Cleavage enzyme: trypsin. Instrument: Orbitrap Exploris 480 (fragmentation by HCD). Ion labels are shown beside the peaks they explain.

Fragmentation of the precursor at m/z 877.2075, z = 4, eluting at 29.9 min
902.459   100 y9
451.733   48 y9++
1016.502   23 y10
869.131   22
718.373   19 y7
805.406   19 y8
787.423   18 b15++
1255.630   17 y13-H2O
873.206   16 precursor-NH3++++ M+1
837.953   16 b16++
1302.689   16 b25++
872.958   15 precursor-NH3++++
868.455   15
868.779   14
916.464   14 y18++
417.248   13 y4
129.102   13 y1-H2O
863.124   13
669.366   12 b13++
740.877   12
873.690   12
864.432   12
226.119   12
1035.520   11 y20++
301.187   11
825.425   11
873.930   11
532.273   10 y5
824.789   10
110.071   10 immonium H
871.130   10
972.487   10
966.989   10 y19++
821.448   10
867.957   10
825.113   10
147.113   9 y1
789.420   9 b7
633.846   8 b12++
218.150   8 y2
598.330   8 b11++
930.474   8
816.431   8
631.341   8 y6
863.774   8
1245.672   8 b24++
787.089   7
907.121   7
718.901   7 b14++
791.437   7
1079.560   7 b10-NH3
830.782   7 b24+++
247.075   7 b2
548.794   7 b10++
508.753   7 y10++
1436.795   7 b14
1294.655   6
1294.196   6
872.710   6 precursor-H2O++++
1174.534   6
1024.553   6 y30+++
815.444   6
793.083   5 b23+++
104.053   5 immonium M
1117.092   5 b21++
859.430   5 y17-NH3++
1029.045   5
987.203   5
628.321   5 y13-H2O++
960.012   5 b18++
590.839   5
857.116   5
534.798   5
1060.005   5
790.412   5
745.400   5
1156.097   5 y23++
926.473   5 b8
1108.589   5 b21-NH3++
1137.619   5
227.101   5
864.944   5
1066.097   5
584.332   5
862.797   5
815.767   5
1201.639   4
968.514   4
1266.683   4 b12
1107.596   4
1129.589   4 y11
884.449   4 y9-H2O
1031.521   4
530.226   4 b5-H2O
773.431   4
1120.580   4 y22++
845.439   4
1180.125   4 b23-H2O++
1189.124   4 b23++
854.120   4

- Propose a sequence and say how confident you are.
  MDTSLKLHGLVAAVHTPFKADGSLNPSSVDAQAK
Confidence: very strong, 99%
Could also be: nothing close

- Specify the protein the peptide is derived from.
  Dihydrodipicolinate synthetase (Amuc_1946, B2UNP3), residues 1 to 34.

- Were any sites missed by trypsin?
  The number of missed sites is 2: after K6 and K19.